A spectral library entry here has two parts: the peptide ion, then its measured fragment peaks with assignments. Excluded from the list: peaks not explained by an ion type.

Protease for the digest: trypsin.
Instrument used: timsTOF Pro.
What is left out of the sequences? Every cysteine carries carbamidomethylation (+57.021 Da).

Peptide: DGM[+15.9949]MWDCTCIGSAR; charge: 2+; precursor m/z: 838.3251
320.0920 300 b3
390.2093 379 y4
451.1318 105 b4
503.2953 94 y5
604.2595 73 y10-18^2
609.2171 101 a5
637.2070 100 b5
663.3229 298 y6
752.2368 117 b6
764.3684 339 y7
912.2734 82 b7
924.4015 320 y8
1013.3122 55 b8
1039.4261 999 y9
1225.5035 913 y10
1356.5399 234 y11
Certainty: confident, 99%

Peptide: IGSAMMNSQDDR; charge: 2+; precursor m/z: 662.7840
244.0941 35 int QD
290.1466 119 y2
446.1529 34 int SQDD
460.2205 41 b5
533.2321 243 y4
568.7220 32 y10-18^2
573.2521 80 b6-18
591.2606 53 b6
603.2354 32 y5-17
620.2612 423 y5
688.2735 46 b7-17
716.2960 38 y6-18
734.3046 853 y6
847.3436 32 y7-18
848.3178 92 y7-17
865.3439 999 y7
996.3894 727 y8
1050.4000 36 y9-17
1067.4337 296 y9
1154.4448 43 y10
1193.4751 51 y11-18
1211.4757 719 y11
Certainty: confident, 99%

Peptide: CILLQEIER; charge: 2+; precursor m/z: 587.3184
227.1770 16 int IL
246.1290 328 a2
274.1218 75 b2
304.1601 13 y2
369.1961 15 b3-18
387.2057 82 b3
417.2474 32 y3
450.7621 19 y7^2
484.2769 34 int LLQE
500.2344 16 int QEIE
529.2581 84 y4-17
546.2872 169 y4
610.3304 16 b5-18
656.3365 32 y5-18
657.3198 115 y5-17
674.3478 483 y5
787.4304 698 y6
900.5129 999 y7
1013.5950 95 y8
Certainty: confident, 99%